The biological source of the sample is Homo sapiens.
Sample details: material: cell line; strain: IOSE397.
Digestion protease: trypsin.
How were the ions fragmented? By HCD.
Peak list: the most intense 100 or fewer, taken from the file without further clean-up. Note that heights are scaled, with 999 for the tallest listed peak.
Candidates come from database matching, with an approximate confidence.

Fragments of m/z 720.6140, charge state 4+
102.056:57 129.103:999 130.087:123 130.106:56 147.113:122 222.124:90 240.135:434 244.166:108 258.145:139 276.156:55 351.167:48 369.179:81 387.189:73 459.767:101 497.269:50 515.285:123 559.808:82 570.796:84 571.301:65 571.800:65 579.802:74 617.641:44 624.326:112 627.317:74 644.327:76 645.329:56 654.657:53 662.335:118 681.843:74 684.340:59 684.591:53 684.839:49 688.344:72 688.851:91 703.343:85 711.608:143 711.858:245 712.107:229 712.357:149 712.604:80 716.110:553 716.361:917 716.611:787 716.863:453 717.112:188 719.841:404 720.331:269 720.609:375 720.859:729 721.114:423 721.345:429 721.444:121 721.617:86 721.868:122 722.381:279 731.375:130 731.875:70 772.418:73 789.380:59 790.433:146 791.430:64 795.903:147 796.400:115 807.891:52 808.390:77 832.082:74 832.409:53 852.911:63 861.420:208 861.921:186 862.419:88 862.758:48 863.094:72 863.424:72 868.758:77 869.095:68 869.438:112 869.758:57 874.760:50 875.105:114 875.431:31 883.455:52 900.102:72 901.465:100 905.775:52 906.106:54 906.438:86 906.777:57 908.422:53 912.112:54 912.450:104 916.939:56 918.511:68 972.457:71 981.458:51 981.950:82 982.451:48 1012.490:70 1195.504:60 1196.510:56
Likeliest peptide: EKEKKEEEKMEVDEAEKKEEKEK
Match probability: 99%
Mods: none
Formula: C120H203N31O48S
Monoisotopic mass: 2878.4117 Da
Matched intensity: 69%
Cleavages seen: 17 of 22
Protein: 26S proteasome non-ATPase regulatory subunit 1 (PSMD1, Q99460)
Position in protein: 845-867
Neutral mass: 2878.427 Da
Fragment ions:
- 147.113: y1 +K
- 276.156: y2 +E
- 662.335: y5 +EEK
- 790.433: y6 +K
- 459.767: y7 2+ +K
- 559.808: y9 2+ +AE
- 624.326: y10 2+ +E
- 681.843: y11 2+ +D
- 731.375: y12 2+ +V
- 795.903: y13 2+ +E
- 861.420: y14 2+ +M
- 703.343: y17 3+ +EEK
- 874.760: y21 3+
- 258.145: b2 +EK
- 387.189: b3 +E
- 515.285: b4 +K
- 772.418: b6 +KE
- 901.465: b7 +E
- 579.802: b9 2+ +EK
- 916.939: b15 2+
- 981.458: b16 2+ +E
- 868.758: b21 3+
- 129.103: y1-H2O
- 130.087: y1-NH3
- 644.327: y5-H2O
- 722.381: y12-H2O 2+
- 852.911: y14-NH3 2+
- 240.135: b2-H2O
- 369.179: b3-H2O
- 497.269: b4-H2O
- 883.455: b7-H2O
- 1012.490: b8-H2O
- 570.796: b9-H2O 2+
- 807.891: b13-H2O 2+
- 808.390: b13-NH3 2+
- 908.422: b15-NH3 2+
- 972.457: b16-H2O 2+
- 102.056: a1
- 716.110: precursor-H2O 4+
- 716.361: precursor-NH3 4+
- 720.609: precursor 4+
- 130.106: y1-H2O isotope
- 571.301: b9-H2O 2+ isotope
- 571.800: b9-H2O 2+ 2nd isotope
- 645.329: y5-H2O isotope
- 716.611: precursor-NH3 4+ isotope
- 716.863: precursor-NH3 4+ 2nd isotope
- 717.112: precursor-NH3 4+ 3rd isotope
- 720.859: precursor 4+ isotope
- 721.114: precursor 4+ 2nd isotope
- 731.875: y12 2+ isotope
- 791.430: y6 isotope
- 796.400: y13 2+ isotope
- 861.921: y14 2+ isotope
- 862.419: y14 2+ 2nd isotope
- 869.095: b21 3+ isotope